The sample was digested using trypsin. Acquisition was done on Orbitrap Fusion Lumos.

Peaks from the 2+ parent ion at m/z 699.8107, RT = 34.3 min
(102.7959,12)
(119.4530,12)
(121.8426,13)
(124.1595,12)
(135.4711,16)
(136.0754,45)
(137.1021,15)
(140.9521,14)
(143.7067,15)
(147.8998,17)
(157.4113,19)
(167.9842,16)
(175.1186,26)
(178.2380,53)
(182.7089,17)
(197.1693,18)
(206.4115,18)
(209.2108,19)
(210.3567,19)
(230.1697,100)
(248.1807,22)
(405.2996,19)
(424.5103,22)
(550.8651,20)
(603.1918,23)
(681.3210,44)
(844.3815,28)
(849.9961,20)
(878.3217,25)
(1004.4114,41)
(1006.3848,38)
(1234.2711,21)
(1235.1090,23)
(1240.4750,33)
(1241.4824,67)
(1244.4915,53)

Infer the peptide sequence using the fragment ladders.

Charge 2+ and m/z 699.8107 put the neutral mass of the precursor at 1397.607 Da.

y ions: C-terminus first, starting mass water plus a proton (19.018):
y1 175.1186: +156.1008 = R
y(n) 878.3217: +703.2031 = a gap, not read here
y(n) 1006.3848: +128.0631 = Q
Intact peptide (MH+) less the final y ion: 392.23 = Y with the terminal +229.16

Here is the b series, read from the N-terminus and starting from a proton (1.007):
b(n) 681.3210: +680.3137 = a gap, not read here
b(n) 844.3815: +163.0605 = Y
b(n) 1004.4114: +160.0299 = C(+57.02)
Whole peptide (MH+, less water) minus the last b ion: 376.19 = a gap, not read here

Given the precursor mass, the b ion at 681.3210 and the y ion at 878.3217 break bonds that are 160.02 apart: C(+57.02)
Given the precursor mass, the b ion at 1004.4114 and the y ion at 175.1186 break bonds that are 220.09 apart: a gap consistent with G + Y

Sequence with mass gaps: [TMT6plex]-YQC[Carbamidomethyl]YC[Carbamidomethyl]<220.09>R.

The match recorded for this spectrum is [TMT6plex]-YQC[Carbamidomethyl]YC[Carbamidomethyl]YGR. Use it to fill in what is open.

220.09 Da is YG, whose residues add up to 220.085.
Calculated mass 1397.606 Da; observed 1397.607 Da.

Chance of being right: 0.99
Matched peaks: 230.1697 = tag ion | 136.0754 = immonium Y | 681.3210 = b3 | 1004.4114 = b5 | 1006.3848 = y7 | 844.3815 = b4 | 175.1186 = y1 | 878.3217 = y6